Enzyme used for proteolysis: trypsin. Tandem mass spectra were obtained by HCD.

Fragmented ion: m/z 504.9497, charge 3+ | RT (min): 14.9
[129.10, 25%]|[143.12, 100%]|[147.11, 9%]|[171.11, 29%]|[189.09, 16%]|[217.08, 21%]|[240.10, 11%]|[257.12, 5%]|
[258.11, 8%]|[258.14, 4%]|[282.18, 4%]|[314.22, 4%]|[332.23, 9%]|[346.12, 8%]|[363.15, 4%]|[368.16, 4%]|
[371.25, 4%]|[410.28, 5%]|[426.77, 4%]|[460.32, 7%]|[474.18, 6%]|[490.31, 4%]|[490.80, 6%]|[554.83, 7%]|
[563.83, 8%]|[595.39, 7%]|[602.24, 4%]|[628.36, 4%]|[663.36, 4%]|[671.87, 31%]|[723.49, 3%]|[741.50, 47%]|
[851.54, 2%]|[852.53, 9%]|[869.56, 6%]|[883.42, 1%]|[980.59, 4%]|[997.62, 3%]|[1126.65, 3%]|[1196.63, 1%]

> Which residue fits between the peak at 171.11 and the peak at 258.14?
Gap: 87.03 | Match: serine (S) | Residue mass: 87.03

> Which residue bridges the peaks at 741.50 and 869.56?
The separation is 128.06, consistent with glutamine (Q) at residue mass 128.06.

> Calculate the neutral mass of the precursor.
Computed: 1511.827 Da. Method: (m/z − 1.00728) × 3.

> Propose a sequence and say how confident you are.
1. AVSEEQQPALKGKK, confident, 99%

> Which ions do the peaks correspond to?
ion	m/z
y1-H2O	129.10
a2	143.12
y1	147.11
b2	171.11
int SE-CO	189.09
int SE	217.08
int EQ-H2O	240.10
int QQ	257.12
int EQ	258.11
b3	258.14
int PAL	282.18
y3-H2O	314.22
y3	332.23
int SEE	346.12
y7(2+)	371.25
int PALK	410.28
y8-NH3(2+)	426.77
y4	460.32
int SEEQ	474.18
y9-NH3(2+)	490.80
y10-H2O(2+)	554.83
y10(2+)	563.83
int PALKGK	595.39
y11(2+)	628.36
y12-NH3(2+)	663.36
y12(2+)	671.87
y7	741.50
y8-NH3	852.53
y8	869.56
y9-NH3	980.59
y9	997.62
y10	1126.65